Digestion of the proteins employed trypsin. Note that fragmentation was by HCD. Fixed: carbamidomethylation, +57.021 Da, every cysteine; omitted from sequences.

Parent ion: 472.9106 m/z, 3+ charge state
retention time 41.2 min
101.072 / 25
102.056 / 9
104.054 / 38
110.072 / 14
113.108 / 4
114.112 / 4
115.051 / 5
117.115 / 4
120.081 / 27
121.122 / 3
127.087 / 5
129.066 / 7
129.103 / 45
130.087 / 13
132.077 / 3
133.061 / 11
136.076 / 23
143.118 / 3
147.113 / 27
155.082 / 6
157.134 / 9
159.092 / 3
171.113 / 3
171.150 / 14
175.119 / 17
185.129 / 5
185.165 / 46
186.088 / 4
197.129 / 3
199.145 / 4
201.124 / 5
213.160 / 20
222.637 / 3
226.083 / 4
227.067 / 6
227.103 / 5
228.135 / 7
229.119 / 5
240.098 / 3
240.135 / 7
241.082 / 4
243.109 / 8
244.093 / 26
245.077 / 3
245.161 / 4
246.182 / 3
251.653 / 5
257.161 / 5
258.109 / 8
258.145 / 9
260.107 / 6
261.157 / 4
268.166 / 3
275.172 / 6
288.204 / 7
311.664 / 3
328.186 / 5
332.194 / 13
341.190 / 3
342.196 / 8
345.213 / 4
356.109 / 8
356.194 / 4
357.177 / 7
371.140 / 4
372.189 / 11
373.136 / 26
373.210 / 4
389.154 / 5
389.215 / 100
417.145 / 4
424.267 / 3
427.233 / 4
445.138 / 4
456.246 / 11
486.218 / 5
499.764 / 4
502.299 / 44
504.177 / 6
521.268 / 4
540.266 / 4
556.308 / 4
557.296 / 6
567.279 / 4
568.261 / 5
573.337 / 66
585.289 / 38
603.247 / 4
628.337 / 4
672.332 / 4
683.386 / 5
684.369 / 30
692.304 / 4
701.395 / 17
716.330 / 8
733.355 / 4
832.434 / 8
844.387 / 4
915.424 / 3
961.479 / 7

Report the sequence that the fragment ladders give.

The uncharged mass of the precursor at m/z 472.9106 (3+) is 1415.710 Da.

y ions in order from the C-terminus, measured from water plus a proton (19.018):
y1 147.113: +128.095 = K
y2 275.172: +128.059 = Q
y3 332.194: +57.022 = G
y4 389.215: +57.021 = G
y5 502.299: +113.084 = L/I
y6 573.337: +71.038 = A
y7 701.395: +128.058 = Q
y8 832.434: +131.039 = M
y9 961.479: +129.045 = E
From the end of the y ladder to the whole peptide (MH+): 455.24 = a gap that this step does not resolve

Series: b; read from: N-terminus; start: a proton (1.007):
b2 213.160: +212.153 = a gap (could be L/I + V, in either order)
b3 328.186: +115.026 = D
b4 456.246: +128.060 = Q
b5 585.289: +129.043 = E
b6 716.330: +131.041 = M
b7 844.387: +128.057 = Q
b8 915.424: +71.037 = A

So far the sequence reads {212.153}DQEMQALGGQK, with masses in place of the unread parts. L stands for leucine or isoleucine, which have the same mass.

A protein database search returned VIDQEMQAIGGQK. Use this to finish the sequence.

212.153 = VI (calculated 212.152)
Its calculated mass is 1415.708 Da, and the precursor gives 1415.710.

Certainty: 0.99
Peak identities:
y_1 +K	147.113
y_2 +Q	275.172
y_3 +G	332.194
y_4 +G	389.215
y_5 +I	502.299
y_5²⁺	251.653
y_6 +A	573.337
y_7 +Q	701.395
y_8 +M	832.434
y_9 +E	961.479
b_2 +VI	213.160
b_3 +D	328.186
b_4 +Q	456.246
b_5 +E	585.289
b_6 +M	716.330
b_7 +Q	844.387
b_8 +A	915.424
y_1-H2O	129.103
y_1-NH3	130.087
y_2-H2O	257.161
y_2-NH3	258.145
y_4-NH3	372.189
y_6-NH3	556.308
y_7-NH3	684.369
b_5-H2O	567.279
b_5-NH3	568.261
a_2	185.165
a_5	557.296
int(GG)	115.051
int(IG-CO)	143.118
int(AI-CO)	157.134
int(IG)	171.113
int(AI)	185.129
int(GQ)	186.088
int(ID-CO)	201.124
int(IGG)	228.135
int(ID)	229.119
int(QE-H2O)	240.098
int(GGQ)	243.109
int(DQ)	244.093
int(QE)	258.109
int(MQ)	260.107
int(IGGQ)	356.194
int(IDQ)	357.177
int(DQE)	373.136
int(IDQE)	486.218
int(DQEM)	504.177
imm(Q)	101.072
imm(E)	102.056
imm(M)	104.054